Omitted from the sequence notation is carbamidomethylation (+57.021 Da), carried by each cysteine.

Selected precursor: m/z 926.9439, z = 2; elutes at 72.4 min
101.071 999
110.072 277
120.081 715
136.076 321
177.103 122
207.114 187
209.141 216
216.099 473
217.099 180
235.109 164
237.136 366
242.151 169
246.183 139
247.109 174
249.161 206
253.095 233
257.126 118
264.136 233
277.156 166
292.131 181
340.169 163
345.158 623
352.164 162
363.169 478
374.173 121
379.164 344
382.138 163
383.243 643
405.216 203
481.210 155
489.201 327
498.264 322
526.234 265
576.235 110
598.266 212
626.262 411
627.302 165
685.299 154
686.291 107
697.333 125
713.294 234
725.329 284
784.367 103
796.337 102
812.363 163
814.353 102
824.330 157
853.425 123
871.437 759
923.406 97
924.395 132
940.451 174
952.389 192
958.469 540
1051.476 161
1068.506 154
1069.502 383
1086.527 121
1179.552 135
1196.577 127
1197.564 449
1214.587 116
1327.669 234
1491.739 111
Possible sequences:
1. FSQYLQQSPFEDHVK - 99%
Molecular formula: C85H121N21O26 | Calculated mass: 1851.8792 Da | Mass error: -3.2 ppm | Matched intensity: 78% | Backbone bonds with an ion: 10 of 14 | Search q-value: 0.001 | Protein: Albumin (ALB, A0A6J2DJK1) | Location: 51-65 | Termini: one end was not made by the enzyme | Order not fixed by the main ion series: P9-D12, V14-K15
What each peak is:
101.071 999 "imm. Q"
110.072 277 "imm. H"
120.081 715 "imm. F"
136.076 321 "imm. Y"
177.103 122 "?"
207.114 187 "a2"
209.141 216 "int HV-CO"
216.099 473 "int SQ"
217.099 180 "b2-H2O"
235.109 164 "b2"
237.136 366 "int HV"
242.151 169 "int LQ"
246.183 139 "y2"
247.109 174 "?"
249.161 206 "int YL-CO"
253.095 233 "int DH"
257.126 118 "int QQ"
264.136 233 "int QY-CO"
277.156 166 "int YL"
292.131 181 "int QY"
340.169 163 "?"
345.158 623 "b3-H2O"
352.164 162 "int DHV"
363.169 478 "b3"
374.173 121 "int PFE"
379.164 344 "int SQY"
382.138 163 "int EDH"
383.243 643 "y3"
405.216 203 "int QYL"
481.210 155 "int EDHV"
489.201 327 "int PFED"
498.264 322 "?"
526.234 265 "b4"
576.235 110 "?"
598.266 212 "?"
626.262 411 "int PFEDH"
627.302 165 "?"
685.299 154 "?"
686.291 107 "?"
697.333 125 "?"
713.294 234 "?"
725.329 284 "int PFEDHV"
784.367 103 "?"
796.337 102 "?"
812.363 163 "?"
814.353 102 "?"
824.330 157 "?"
853.425 123 "y14(2+)"
871.437 759 "y7"
923.406 97 "?"
924.395 132 "?"
940.451 174 "y8-H2O"
952.389 192 "?"
958.469 540 "y8"
1051.476 161 "?"
1068.506 154 "?"
1069.502 383 "y9-NH3"
1086.527 121 "y9"
1179.552 135 "?"
1196.577 127 "y10-H2O"
1197.564 449 "y10-NH3"
1214.587 116 "y10"
1327.669 234 "y11"
1491.739 111 "?"

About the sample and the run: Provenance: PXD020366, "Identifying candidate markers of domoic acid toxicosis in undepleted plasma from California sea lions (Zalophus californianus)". The material is from Zalophus californianus. Sample conditions: material: plasma, undepleted. The protease used was trypsin. These spectra were measured on Orbitrap Fusion Lumos.